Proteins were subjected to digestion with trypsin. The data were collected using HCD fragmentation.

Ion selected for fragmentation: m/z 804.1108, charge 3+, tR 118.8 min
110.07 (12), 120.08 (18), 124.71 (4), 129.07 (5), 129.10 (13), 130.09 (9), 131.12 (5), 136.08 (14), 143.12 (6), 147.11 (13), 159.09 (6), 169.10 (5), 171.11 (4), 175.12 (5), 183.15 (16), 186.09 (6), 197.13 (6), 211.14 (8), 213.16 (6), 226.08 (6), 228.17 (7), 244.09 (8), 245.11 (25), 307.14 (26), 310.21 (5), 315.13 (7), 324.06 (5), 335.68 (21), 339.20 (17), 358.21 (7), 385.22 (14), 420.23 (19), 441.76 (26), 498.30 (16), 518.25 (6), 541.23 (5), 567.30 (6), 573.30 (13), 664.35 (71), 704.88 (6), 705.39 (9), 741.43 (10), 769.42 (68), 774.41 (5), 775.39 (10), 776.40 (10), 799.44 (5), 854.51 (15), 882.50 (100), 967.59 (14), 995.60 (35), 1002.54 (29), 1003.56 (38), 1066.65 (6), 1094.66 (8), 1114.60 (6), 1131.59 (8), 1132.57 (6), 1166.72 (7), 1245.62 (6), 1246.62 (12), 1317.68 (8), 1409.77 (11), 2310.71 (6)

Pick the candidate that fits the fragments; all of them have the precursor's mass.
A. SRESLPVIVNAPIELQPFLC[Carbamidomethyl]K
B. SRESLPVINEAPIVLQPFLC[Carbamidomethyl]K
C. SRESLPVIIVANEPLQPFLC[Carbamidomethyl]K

Answer: C
b and y ions matched to peaks: 11 for A, 11 for B and 17 for C.

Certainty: firm, 99%
Assigned peaks: 120.08 = Imm-F; 129.10 = y(1)-H2O; 130.09 = y(1)-NH3; 143.12 = VA-CO internal; 147.11 = y(1); 171.11 = VA internal; 183.15 = LP-CO internal; 186.09 = AN internal; 197.13 = PV internal; 211.14 = LP internal; 213.16 = VI internal; 226.08 = NE-H2O internal; 244.09 = NE internal; 307.14 = y(2); 310.21 = LPV internal; 315.13 = ANE internal; 335.68 = b(6)++; 339.20 = PLQ internal; 358.21 = PFL internal; 385.22 = b(7)++; 420.23 = y(3); 441.76 = b(8)++; 498.30 = b(9)++; 518.25 = PFLC[Carbamidomethyl] internal; 567.30 = y(4); 573.30 = b(5); 664.35 = y(5); 741.43 = a(7); 769.42 = b(7); 775.39 = y(6)-NH3; 854.51 = a(8); 882.50 = b(8); 967.59 = a(9); 995.60 = b(9); 1002.54 = y(8); 1094.66 = b(10); 1131.59 = y(9); 1245.62 = y(10)